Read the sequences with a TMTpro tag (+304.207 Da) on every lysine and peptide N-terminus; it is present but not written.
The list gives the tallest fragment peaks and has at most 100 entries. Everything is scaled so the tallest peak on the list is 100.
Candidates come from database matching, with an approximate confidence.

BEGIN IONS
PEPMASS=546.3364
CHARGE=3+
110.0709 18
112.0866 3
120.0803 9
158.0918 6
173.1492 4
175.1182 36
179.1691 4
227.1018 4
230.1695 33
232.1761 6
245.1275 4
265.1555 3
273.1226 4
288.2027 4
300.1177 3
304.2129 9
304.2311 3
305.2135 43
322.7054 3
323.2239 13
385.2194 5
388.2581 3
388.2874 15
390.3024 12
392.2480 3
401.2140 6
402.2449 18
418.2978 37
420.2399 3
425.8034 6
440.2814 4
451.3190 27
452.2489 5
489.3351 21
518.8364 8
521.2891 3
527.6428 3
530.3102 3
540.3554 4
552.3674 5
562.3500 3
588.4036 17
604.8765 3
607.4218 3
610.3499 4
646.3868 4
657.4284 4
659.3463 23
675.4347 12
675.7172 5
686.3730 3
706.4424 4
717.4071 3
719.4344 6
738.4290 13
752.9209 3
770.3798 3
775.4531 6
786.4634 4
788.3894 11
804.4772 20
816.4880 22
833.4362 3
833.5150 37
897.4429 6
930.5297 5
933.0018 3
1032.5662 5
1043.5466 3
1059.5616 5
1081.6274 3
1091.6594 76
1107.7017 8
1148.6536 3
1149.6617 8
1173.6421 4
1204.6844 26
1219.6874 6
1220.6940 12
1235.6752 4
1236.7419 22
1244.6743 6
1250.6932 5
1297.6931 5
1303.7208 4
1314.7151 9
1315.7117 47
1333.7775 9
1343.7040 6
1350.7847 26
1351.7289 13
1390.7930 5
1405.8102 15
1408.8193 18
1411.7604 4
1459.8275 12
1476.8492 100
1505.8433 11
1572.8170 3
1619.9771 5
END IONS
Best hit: LAVSEPERK
Match probability: 99%
Other possibilities: -
Precursor mass error: +4.2 ppm; Explained intensity: 26%; Bond coverage: 7 of 8; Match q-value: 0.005; Protein's organism: Mus musculus; Measured neutral mass: 1635.987 Da
Fragment assignments: 112.09 imm(R-17), 304.21 y2^2, 305.21 tag ion, 390.30 a1, 418.30 b1, 451.32 y1, 489.34 b2, 588.40 b3, 607.42 y2, 610.35 y8^2, 657.43 b4-18, 675.43 b4, 719.43 y3-17, 786.46 b5-18, 804.48 b5, 816.49 y4-17, 833.52 y4, 1032.57 y6-17, 1148.65 y7, 1219.69 y8

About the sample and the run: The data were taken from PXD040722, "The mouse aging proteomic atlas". Organism(s): Mus musculus. Conditions of this sample: strain: C57BL/6J; genotype: wild type; mixed in run: ages 6, 15, 24 and 30 months. The proteins underwent trypsin digestion. The measurements were made on Orbitrap Fusion Lumos.